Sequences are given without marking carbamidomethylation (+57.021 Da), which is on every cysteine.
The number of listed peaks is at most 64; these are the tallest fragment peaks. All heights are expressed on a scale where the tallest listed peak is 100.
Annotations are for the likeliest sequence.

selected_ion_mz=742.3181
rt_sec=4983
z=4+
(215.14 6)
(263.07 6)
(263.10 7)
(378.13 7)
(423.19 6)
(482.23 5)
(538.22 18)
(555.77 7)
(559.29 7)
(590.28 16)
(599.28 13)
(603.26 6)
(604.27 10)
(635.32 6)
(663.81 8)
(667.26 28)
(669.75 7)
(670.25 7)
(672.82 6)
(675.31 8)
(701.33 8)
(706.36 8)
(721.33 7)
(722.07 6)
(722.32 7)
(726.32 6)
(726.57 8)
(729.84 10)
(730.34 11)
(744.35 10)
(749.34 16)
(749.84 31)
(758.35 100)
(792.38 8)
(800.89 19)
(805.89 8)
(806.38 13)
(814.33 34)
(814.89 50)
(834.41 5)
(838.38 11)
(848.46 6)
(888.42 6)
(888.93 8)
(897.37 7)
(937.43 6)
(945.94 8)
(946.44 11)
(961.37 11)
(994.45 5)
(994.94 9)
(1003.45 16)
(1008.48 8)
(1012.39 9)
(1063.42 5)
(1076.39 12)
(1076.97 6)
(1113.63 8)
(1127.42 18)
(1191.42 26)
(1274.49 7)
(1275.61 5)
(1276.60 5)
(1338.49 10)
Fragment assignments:
263.07: int DM(+15.99)
263.10: int FD
378.13: int FDD
423.19: y3
482.23: b7++
538.22: y4
555.77: b8++
559.29: b4
590.28: b9-H2O++
599.28: b9++
603.26: y5-CH4SO
663.81: b10-H2O++
667.26: y5
669.75: y10++
670.25: y10++ 13C
672.82: b10++
701.33: b11++
706.36: b5
721.33: b12-NH3++
726.32: parent-CH4SO++++
726.57: parent-CH4SO++++ 13C
729.84: b12++
730.34: b12++ 13C
749.34: b13-H2O++
749.84: b13-NH3++
758.35: b13++
805.89: b14-H2O++
806.38: b14-NH3++
814.33: y6
814.89: b14++
834.41: b6
888.42: b15++
888.93: b15++ 13C
897.37: y7-CH4SO
937.43: b16-NH3++
945.94: b16++
946.44: b16++ 13C
961.37: y7
994.45: b17-H2O++
994.94: b17-NH3++
1003.45: b17++
1012.39: y8-CH4SO
1076.39: y8
1076.97: b18++
1127.42: y9-CH4SO
1191.42: y9
1274.49: y10-CH4SO
1338.49: y10
Likeliest peptide: QRHHFQEFSFGGGLFDDM(+15.99)FEDM(+15.99)EK (confidence 0.98)
Monoisotopic mass: 2965.2436 Da | Error: -0.1 ppm | Species: Homo sapiens | Residues whose order the peaks leave open: Q1-H4, M22-K24

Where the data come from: The sample was prepared from Homo sapiens. Digest: trypsin. Instrument and fragmentation method: Orbitrap Fusion Lumos, HCD.